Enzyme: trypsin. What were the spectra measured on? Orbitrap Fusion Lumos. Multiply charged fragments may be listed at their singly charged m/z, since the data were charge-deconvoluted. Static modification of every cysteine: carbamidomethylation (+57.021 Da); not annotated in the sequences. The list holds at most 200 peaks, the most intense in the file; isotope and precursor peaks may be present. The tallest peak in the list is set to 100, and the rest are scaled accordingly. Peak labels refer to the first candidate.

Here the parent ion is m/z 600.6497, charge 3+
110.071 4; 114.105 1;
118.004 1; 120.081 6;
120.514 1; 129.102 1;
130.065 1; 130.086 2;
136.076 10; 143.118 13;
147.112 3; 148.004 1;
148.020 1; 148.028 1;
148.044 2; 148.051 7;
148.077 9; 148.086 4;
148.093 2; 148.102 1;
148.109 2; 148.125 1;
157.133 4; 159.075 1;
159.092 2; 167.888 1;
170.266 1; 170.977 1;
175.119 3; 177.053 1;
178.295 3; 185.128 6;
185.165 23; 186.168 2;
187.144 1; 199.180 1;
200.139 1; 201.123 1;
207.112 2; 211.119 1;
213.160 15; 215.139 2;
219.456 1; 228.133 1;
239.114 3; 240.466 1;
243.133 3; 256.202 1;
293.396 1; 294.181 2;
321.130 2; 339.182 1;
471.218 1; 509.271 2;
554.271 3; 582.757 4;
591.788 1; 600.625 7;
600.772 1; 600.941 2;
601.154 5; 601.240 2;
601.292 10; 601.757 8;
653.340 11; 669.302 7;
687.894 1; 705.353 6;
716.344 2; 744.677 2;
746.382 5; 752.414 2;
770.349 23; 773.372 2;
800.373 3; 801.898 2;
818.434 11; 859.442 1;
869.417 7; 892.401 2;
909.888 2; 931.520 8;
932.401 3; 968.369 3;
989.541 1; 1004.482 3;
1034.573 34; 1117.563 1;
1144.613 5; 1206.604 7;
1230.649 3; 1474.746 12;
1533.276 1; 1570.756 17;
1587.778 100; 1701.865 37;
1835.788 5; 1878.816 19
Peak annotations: 147.11 y1 +K | 294.18 y2 +F | 509.27 y5 +GSA | 669.30 y6 +C | 770.35 y7 +T | 869.42 y8 +V | 1587.78 y14 | 213.16 b2 +VL | 705.35 b6 | 818.43 b7 +I | 931.52 b8 +L | 129.10 y1-H2O | 130.09 y1-NH3 | 1570.76 y14-NH3 | 185.17 a2 | 159.08 SA internal | 200.14 LN-CO internal | 201.12 VT internal | 228.13 LN internal | 120.08 immonium F | 186.17 a2 iso1
Call: VLNNEIILVTCGSAFK + a sodium ion in place of a proton (+21.982 Da) (site open) - probable
Precursor neutral mass: 1798.927 Da